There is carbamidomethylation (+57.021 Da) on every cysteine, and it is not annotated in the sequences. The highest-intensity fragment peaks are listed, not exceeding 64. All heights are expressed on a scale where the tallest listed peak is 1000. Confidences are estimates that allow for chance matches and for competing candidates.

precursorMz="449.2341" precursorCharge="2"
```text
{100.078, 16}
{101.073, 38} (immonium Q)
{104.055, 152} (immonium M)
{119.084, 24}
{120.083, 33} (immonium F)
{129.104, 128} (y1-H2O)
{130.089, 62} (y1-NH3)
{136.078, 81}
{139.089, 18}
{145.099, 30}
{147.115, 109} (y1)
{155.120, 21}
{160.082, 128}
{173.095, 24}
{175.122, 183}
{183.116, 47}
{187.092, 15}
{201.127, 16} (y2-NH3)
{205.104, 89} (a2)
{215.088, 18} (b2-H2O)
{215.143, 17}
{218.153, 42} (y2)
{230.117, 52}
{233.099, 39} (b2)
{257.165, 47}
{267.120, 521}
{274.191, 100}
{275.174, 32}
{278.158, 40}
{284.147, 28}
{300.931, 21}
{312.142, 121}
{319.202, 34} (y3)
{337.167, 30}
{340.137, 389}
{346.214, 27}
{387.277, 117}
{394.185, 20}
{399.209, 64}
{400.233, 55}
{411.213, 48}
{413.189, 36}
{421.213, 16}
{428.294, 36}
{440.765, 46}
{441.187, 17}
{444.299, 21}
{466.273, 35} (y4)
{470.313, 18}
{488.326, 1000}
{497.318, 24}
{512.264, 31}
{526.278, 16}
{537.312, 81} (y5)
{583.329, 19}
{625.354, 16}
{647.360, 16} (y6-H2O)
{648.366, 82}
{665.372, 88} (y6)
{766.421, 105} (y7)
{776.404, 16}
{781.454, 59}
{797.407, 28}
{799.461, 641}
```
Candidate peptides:
1) MTQAFTAK [high]
Modified residues: none
Calculated monoisotopic mass: 896.4426 Da
Explained intensity: 20%
Bonds covered: 7 of 7
Measured neutral mass: 896.454 Da
Stretches of unproven order: none

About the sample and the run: Recorded for this sample: material: bacterial cells; medium: meat simulation medium; time: exponential growth phase. Protease for the digest: trypsin. Fragmentation: HCD; instrument: Q Exactive HF-X.